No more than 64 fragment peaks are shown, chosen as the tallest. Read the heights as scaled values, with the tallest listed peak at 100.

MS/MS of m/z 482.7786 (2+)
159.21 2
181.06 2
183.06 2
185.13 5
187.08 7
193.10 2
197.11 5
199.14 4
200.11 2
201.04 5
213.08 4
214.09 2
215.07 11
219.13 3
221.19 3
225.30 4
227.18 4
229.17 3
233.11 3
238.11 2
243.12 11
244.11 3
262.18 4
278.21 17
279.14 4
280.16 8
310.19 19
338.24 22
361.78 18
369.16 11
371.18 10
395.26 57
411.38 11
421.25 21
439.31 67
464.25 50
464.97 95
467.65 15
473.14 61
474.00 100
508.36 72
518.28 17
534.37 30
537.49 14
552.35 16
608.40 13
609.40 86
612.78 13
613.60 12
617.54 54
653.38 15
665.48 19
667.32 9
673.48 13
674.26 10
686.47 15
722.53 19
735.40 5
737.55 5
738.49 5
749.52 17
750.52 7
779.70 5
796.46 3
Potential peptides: {"ELLTLDEK(+4.03)": "firm"}
Molecular formula: C42H69[2H]4N9O16 | Calculated mass: 963.5426 Da | Precursor error: +0.0 ppm | From protein: Small ribosomal subunit protein uS4 (RPS9, P46781) | Neutral mass: 963.543 Da
Matched peaks:
159.21 2 ?
181.06 2 ?
183.06 2 ?
185.13 5 ?
187.08 7 ?
193.10 2 ?
197.11 5 ?
199.14 4 ?
200.11 2 ?
201.04 5 ?
213.08 4 ?
214.09 2 ?
215.07 11 a2
219.13 3 ?
221.19 3 ?
225.30 4 b2-H2O
227.18 4 ?
229.17 3 ?
233.11 3 ?
238.11 2 ?
243.12 11 b2
244.11 3 ?
262.18 4 y2-H2O
278.21 17 ?
279.14 4 ?
280.16 8 y2
310.19 19 ?
338.24 22 b3-H2O
361.78 18 y6++
369.16 11 ?
371.18 10 ?
395.26 57 y3
411.38 11 ?
421.25 21 ?
439.31 67 b4-H2O
464.25 50 ?
464.97 95 ?
467.65 15 ?
473.14 61 ?
474.00 100 prec-H2O++
508.36 72 y4
518.28 17 ?
534.37 30 ?
537.49 14 ?
552.35 16 b5-H2O
608.40 13 ?
609.40 86 y5
612.78 13 ?
613.60 12 ?
617.54 54 ?
653.38 15 ?
665.48 19 ?
667.32 9 b6-H2O
673.48 13 ?
674.26 10 ?
686.47 15 ?
722.53 19 y6
735.40 5 ?
737.55 5 ?
738.49 5 ?
749.52 17 ?
750.52 7 ?
779.70 5 ?
796.46 3 b7-H2O

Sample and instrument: The sample was sourced from Homo sapiens. Conditions of this sample: strain: Flp-In T-REx 293; material: cells; time: 3 h induction. The proteins had been digested by trypsin. Spectra from LTQ Orbitrap Elite. Low-resolution MS/MS; allow 0.5 m/z on fragment masses.